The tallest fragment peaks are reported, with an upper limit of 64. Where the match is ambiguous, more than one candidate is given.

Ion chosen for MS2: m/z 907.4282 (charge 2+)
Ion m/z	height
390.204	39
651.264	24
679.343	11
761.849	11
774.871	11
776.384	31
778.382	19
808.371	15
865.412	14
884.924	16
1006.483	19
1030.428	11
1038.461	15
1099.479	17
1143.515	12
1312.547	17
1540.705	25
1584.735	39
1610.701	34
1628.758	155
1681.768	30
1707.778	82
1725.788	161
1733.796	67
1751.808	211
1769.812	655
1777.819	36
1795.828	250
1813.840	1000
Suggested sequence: ANPSTTVITESADISQR + an aluminium ion in place of three protons (+23.958 Da) (site open)
Posterior probability: 0.40
Next best: anything else [0.60]
Ions assigned: y3 390.204; y7 776.384; y9 1030.428; b10 1038.461; y10 1143.515; y15 1628.758; y16-NH3 1725.788; parent 1813.840

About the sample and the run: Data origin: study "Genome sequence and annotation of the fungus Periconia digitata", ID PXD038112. Sample: Periconia digitata. Sample conditions: strain: Y3 (CNCM I-4278); material: mycelium. Digestion of the proteins employed trypsin. MS instrument: timsTOF Pro.